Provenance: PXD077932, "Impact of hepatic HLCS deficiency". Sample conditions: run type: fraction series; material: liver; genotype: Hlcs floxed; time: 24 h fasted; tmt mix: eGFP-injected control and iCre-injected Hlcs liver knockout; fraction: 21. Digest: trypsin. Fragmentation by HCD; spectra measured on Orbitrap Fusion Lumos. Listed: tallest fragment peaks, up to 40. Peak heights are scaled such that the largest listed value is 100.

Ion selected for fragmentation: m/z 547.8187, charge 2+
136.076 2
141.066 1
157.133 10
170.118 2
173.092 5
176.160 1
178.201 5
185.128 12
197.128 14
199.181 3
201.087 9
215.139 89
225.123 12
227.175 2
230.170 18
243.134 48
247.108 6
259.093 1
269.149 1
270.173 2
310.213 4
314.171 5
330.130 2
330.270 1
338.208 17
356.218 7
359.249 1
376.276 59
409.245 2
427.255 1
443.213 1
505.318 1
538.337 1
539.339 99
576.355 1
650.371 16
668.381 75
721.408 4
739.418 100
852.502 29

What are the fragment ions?
376.276 y1 +K(tmt)
539.339 y2 +Y
668.381 y3 +E
739.418 y4 +A
852.502 y5 +L
243.134 b2 +EL
356.218 b3 +L
427.255 b4 +A
359.249 y1-NH3
650.371 y3-H2O
721.408 y4-H2O
225.123 b2-H2O
338.208 b3-H2O
409.245 b4-H2O
215.139 a2
157.133 LA-CO internal
173.092 AE-CO internal
185.128 LA internal
199.181 LL-CO internal
201.087 AE internal
227.175 LL internal
314.171 LAE internal
136.076 Imm-Y
230.170 whole tag

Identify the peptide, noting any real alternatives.
1. ELLAEYK(tmt)	very strong

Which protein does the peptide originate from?
Sulfite oxidase, mitochondrial (Suox, Q8R086), residues 151 to 157.

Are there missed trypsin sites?
None present.

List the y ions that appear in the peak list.
y1, y2, y3, y4 and y5.

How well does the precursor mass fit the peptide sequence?
Expected m/z 547.8184; deviation +0.6 ppm.